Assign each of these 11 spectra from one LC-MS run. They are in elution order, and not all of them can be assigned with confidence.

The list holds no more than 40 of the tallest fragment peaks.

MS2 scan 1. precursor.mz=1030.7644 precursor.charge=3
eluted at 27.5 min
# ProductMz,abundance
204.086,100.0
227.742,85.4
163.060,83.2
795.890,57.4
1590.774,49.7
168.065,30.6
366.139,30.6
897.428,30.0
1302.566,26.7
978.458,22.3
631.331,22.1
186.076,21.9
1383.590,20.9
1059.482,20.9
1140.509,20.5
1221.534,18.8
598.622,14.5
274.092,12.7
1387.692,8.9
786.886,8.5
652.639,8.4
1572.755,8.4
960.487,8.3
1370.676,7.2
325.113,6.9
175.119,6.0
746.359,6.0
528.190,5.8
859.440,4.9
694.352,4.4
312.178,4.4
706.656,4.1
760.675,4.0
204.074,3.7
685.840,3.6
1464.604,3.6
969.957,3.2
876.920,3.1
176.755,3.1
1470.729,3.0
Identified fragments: 175.119 y1+, 312.178 y2+, 631.331 y5+, 746.359 y6+, 859.440 y7+, 960.487 y8+, 168.065 ox HexNAc-2H2O, 186.076 ox HexNAc-H2O, 204.086 ox HexNAc, 366.139 ox HexHexNAc, 528.190 ox Hex2HexNAc, 598.622 Y2+++, 652.639 Y3+++, 694.352 Y0++, 706.656 Y4+++, 760.675 Y5+++, 795.890 Y1++, 897.428 Y2++, 978.458 Y3++, 1140.509 Y5++, 1387.692 Y0+, 1590.774 Y1+
ID: EANLTLDGYVHR carrying about 1703 Da of N-glycan of unsettled composition (confidence 0.90)

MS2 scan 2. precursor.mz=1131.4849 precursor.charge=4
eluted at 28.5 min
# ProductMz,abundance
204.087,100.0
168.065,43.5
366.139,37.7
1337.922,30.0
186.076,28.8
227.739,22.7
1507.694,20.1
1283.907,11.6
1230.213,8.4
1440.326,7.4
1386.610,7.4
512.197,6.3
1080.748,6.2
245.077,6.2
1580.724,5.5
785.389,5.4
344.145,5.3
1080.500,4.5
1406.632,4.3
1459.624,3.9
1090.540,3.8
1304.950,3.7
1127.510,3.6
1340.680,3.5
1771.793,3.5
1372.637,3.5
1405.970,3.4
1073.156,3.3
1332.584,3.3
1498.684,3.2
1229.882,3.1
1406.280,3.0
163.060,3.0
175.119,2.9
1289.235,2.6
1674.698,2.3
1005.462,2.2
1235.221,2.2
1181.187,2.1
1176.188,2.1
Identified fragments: 175.119 y1+, 245.077 b2+, 344.145 b3+, 1459.624 b12+, 1674.698 b14+, 168.065 ox HexNAc-2H2O, 186.076 ox HexNAc-H2O, 204.087 ox HexNAc, 366.139 ox HexHexNAc, 512.197 ox HexHexNAcFuc, 1005.462 Y1+++, 1073.156 Y2+++, 1181.187 Y4+++, 1235.221 Y5+++, 1507.694 Y1++, 1580.724 Y1+Fuc++
ID: EDVVFTC(cam)QVEHDSQPAITENHTVR carrying about 1712 Da of N-glycan of unsettled composition (confidence 0.90)

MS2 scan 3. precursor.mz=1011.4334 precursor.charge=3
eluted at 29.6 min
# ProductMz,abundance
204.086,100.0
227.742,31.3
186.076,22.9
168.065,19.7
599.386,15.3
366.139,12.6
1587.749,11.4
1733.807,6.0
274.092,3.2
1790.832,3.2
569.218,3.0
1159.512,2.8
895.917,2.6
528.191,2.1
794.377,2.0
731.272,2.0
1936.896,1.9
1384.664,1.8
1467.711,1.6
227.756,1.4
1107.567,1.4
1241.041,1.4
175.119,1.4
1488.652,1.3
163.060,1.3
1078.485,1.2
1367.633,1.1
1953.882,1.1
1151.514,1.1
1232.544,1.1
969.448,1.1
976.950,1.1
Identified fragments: 175.119 y1+, 599.386 y5+, 1107.567 y9+, 168.065 ox HexNAc-2H2O, 186.076 ox HexNAc-H2O, 204.086 ox HexNAc, 366.139 ox HexHexNAc, 528.191 ox Hex2HexNAc, 794.377 Y1++, 895.917 Y2++, 976.950 Y3++, 1384.664 Y0+, 1587.749 Y1+, 1733.807 Y1+Fuc+, 1790.832 Y2+, 1936.896 Y2+Fuc+
ID: YN(HexNAc5Hex3Fuc1)YTEDPTILR (confidence 0.90)
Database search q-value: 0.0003

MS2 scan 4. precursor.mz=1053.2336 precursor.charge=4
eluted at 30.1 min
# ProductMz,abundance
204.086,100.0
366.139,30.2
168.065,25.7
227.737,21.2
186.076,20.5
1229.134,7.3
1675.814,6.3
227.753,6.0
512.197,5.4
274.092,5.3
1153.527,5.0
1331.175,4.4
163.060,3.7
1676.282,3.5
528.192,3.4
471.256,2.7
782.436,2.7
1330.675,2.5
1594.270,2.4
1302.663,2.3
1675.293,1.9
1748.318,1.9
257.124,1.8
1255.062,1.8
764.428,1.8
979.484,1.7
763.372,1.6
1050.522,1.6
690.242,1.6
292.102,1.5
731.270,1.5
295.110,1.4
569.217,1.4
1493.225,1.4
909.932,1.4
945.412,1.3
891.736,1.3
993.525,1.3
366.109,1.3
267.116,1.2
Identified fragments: none
ID: no peptide assigned

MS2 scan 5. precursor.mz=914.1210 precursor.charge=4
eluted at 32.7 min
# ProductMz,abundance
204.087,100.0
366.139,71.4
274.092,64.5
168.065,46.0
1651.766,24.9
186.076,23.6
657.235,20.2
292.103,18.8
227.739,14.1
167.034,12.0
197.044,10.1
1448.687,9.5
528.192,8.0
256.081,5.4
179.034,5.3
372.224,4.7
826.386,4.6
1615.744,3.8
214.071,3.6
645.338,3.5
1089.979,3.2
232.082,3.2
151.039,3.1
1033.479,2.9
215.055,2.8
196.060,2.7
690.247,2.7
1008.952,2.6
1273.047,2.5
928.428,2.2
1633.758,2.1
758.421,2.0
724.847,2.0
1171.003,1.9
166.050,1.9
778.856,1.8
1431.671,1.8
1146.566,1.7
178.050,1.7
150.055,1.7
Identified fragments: 372.224 y4+, 645.338 y6+, 758.421 y7+, 1033.479 y9+, 1146.566 y10+, 168.065 ox HexNAc-2H2O, 186.076 ox HexNAc-H2O, 204.087 ox HexNAc, 274.092 ox NeuAc-H2O, 292.103 ox NeuAc, 366.139 ox HexHexNAc, 528.192 ox Hex2HexNAc, 657.235 ox HexHexNAcNeuAc, 724.847 Y0++, 826.386 Y1++, 1008.952 Y3++, 1089.979 Y4++, 1171.003 Y5++, 1448.687 Y0+, 1651.766 Y1+
ID: N(HexNAc4Hex5NeuAc2)STLC(cam)DLC(cam)IGPAK (confidence 0.90)
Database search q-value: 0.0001

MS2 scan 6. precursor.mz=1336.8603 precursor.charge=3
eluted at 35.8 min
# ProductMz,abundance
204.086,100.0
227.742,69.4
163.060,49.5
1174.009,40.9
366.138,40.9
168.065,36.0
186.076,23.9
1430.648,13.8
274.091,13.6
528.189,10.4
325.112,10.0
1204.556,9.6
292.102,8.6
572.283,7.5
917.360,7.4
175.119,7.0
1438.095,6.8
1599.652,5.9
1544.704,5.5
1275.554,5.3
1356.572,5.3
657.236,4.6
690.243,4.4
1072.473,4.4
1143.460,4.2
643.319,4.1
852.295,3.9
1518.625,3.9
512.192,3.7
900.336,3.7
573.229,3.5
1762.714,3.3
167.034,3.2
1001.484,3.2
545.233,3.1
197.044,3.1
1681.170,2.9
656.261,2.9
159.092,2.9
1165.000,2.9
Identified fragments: 175.119 y1+, 572.283 y4+, 643.319 y5+, 1001.484 y8+, 573.229 b5+, 917.360 b8+, 1143.460 b10+, 656.261 b6-H2O+, 900.336 b8-NH3+, 545.233 a5+, 168.065 ox HexNAc-2H2O, 186.076 ox HexNAc-H2O, 204.086 ox HexNAc, 366.138 ox HexHexNAc, 528.189 ox Hex2HexNAc, 1072.473 Y0++, 1174.009 Y1++, 1275.554 Y2++, 1356.572 Y3++, 1518.625 Y5++, 159.092 imm. W
ID: AAEDWTENPEPFNASFYR plus an N-glycan near 1865 Da; its composition is open (confidence 0.90)

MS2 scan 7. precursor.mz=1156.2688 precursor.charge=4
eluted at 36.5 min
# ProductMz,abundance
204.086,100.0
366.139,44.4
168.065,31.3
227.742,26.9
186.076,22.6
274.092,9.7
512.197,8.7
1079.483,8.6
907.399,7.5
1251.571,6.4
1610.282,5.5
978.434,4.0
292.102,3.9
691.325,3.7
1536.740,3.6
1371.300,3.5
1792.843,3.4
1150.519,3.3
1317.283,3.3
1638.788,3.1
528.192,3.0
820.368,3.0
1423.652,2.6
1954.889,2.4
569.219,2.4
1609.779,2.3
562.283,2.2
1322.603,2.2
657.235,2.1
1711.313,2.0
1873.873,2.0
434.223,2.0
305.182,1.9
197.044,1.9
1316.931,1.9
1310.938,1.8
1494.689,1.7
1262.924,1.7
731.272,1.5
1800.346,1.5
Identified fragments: 305.182 y3+, 434.223 y4+, 562.283 y5+, 691.325 y6+, 820.368 y7+, 907.399 y8+, 978.434 y9+, 1079.483 y10+, 1150.519 y11+, 1251.571 y12+, 1322.603 y13+, 1423.652 y14+, 1494.689 y15+, 168.065 ox HexNAc-2H2O, 186.076 ox HexNAc-H2O, 204.086 ox HexNAc, 366.139 ox HexHexNAc, 512.197 ox HexHexNAcFuc, 528.192 ox Hex2HexNAc, 1536.740 Y1++, 1609.779 Y1+Fuc++, 1711.313 Y2+Fuc++, 1800.346 Y4++, 1610.282 Y1+Fuc++ iso1
ID: LHPNVTLDGESLVATATATASEEQEGTK with an N-glycan of about 1753 Da, composition not settled (confidence 0.90)

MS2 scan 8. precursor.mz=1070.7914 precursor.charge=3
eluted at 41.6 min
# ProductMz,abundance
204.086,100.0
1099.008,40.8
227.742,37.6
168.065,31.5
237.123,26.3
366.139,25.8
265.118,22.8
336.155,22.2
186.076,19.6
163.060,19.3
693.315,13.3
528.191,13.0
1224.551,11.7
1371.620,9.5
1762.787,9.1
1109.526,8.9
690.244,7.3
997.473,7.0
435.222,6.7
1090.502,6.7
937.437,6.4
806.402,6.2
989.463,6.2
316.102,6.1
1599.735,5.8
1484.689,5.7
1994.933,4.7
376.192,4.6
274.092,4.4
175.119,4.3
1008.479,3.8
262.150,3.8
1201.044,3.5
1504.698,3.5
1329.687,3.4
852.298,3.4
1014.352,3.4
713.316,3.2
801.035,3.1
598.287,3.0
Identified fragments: 175.119 y1+, 262.150 y2+, 376.192 y3+, 265.118 b2+, 336.155 b3+, 435.222 b4+, 598.287 b5+, 713.316 b6+, 1504.698 b13+, 237.123 a2+, 168.065 ox HexNAc-2H2O, 186.076 ox HexNAc-H2O, 204.086 ox HexNAc, 366.139 ox HexHexNAc, 528.191 ox Hex2HexNAc, 997.473 Y0++, 1099.008 Y1++
ID: TYAVYDLFDTAMIN(HexNAc2Hex5)NSR (confidence 0.90)
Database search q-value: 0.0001

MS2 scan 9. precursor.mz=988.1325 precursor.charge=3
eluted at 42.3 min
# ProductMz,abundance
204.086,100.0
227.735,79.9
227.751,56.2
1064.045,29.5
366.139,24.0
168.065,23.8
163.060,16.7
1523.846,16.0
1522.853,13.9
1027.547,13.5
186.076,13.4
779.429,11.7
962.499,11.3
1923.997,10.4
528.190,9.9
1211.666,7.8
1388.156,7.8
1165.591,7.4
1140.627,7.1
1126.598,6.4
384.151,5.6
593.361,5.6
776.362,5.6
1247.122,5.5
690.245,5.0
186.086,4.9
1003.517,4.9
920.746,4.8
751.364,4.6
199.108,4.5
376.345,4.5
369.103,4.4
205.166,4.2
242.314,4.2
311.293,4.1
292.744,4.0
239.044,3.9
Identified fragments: 593.361 y5+, 779.429 y7+, 1027.547 y9+, 1140.627 y10+, 1211.666 y11+, 1522.853 y14+, 186.086 b2+, 384.151 b4-H2O+, 168.065 ox HexNAc-2H2O, 186.076 ox HexNAc-H2O, 204.086 ox HexNAc, 366.139 ox HexHexNAc, 528.190 ox Hex2HexNAc, 962.499 Y0++, 1064.045 Y1++, 1165.591 Y2++, 1923.997 Y0+, 199.108 int. PT, 1523.846 y14+ iso1
ID: NASEPTLAITFGEGYLLK with an N-glycan of about 1038 Da, composition not settled (confidence 0.90)

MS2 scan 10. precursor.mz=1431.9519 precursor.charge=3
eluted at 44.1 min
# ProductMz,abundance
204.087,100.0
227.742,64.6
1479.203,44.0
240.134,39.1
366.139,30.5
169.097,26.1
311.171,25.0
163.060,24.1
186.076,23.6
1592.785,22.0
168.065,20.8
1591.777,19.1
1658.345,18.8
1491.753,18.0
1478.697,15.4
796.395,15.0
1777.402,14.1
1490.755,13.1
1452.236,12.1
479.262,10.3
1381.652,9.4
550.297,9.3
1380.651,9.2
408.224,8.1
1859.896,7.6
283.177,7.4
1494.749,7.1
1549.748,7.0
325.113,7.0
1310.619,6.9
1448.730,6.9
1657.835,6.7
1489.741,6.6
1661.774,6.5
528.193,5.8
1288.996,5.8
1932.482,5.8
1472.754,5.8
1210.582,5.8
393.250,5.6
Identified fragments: none
ID: unidentified

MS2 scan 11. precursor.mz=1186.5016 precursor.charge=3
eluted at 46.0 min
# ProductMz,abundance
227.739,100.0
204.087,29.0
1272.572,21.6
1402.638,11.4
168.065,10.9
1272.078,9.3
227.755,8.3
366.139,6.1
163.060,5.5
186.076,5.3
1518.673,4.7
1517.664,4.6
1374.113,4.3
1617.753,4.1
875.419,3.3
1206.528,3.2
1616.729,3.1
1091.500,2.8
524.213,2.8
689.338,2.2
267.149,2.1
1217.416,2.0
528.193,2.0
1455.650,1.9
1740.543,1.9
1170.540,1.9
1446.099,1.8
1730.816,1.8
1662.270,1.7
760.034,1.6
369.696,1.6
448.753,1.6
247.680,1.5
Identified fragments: 689.338 y5+, 875.419 y6+, 1091.500 y8+, 1206.528 y9+, 1402.638 y11+, 1517.664 y12+, 1616.729 y13+, 524.213 b4+, 267.149 a2+, 168.065 ox HexNAc-2H2O, 186.076 ox HexNAc-H2O, 204.087 ox HexNAc, 366.139 ox HexHexNAc, 528.193 ox Hex2HexNAc, 1170.540 Y0++, 1272.078 Y1++, 1272.572 Y1++ iso1, 1518.673 y12+ iso1
ID: FFN(HexNAc2Hex5)DSIVDPVDSEWFGFYR isolated at M+1 (confidence 0.90)
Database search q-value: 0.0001

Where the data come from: The protease here was trypsin. Ion dissociation was performed by HCD.